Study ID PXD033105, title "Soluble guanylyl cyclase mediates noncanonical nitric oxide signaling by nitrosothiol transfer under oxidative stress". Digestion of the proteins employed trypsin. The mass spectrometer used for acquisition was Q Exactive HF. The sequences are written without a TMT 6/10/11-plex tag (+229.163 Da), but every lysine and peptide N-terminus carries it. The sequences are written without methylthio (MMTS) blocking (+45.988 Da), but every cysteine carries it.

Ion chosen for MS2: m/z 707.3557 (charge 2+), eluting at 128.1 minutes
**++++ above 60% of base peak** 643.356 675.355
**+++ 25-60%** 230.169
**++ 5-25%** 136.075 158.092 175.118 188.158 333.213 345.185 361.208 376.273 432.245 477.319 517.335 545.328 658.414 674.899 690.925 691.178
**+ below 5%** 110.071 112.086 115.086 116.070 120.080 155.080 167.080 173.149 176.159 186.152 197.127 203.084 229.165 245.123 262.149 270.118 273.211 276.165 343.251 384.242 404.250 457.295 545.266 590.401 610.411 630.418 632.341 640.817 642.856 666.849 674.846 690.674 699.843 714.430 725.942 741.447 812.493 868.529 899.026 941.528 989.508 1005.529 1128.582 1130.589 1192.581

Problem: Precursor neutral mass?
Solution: The value is 1412.697 Da, the product of (m/z − 1.00728) and 2.

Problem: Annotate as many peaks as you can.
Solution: 175.118 -> y1 +R, 262.149 -> y2 +S, 361.208 -> b1 +M, 432.245 -> b2 +A, 545.328 -> b3 +L, 658.414 -> b4 +L, 1005.529 -> b7 +M[Oxidation]AE, 158.092 -> y1-NH3, 245.123 -> y2-NH3, 345.185 -> y3-CH4SO, 545.266 -> y5-CH4SO, 989.508 -> y9-CH4SO, 741.447 -> b5-CH4SO, 941.528 -> b7-CH4SO, 333.213 -> a1, 404.250 -> a2, 517.335 -> a3, 630.418 -> a4, 675.355 -> p-CH4SO^2, 112.086 -> imm(R-NH3), 230.169 -> cleaved tag

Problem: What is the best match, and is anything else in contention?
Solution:
#1 MALLM[Oxidation]AEM[Oxidation]SR, probability 99%

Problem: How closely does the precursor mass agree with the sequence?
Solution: The mass error is -4.3 ppm, as the calculated m/z is 707.3587.

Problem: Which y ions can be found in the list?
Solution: y1 and y2.

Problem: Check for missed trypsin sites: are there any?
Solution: None.

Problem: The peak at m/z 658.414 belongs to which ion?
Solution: That peak, m/z 658.414, is b4: the first 4 residues (MALL), charge 1+.